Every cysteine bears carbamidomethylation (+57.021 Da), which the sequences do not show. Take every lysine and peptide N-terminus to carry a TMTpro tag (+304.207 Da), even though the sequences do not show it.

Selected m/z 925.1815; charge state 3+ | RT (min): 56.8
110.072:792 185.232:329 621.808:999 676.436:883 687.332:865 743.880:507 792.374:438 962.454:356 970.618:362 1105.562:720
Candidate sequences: {"DEGWLAEHMLILGITNPAGK": "90%"}
PTMs: only the fixed ones
Molecular formula: C113[13C]14H203N27[15N]4O35S
Monoisotopic mass: 2772.5130 Da
Precursor error: +3.5 ppm
Intensity explained: 83%
Bonds covered: 6 of 19
Taxon: Mus musculus
Order taken from the database: D1-W4, L5-E7, I11-N16, P17-K20
Assigned peaks:
- b(8) 2+, 621.81
- y(4), 676.44
- b(9) 2+, 687.33
- imm H, 110.07
- b(7), 1105.56
- b(10) 2+, 743.88
- b(4), 792.37

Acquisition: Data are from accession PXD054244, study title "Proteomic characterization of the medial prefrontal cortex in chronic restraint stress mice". The sample originates from Mus musculus. Peptides were generated by digestion with trypsin. Tandem mass spectra were obtained on Orbitrap Fusion Lumos.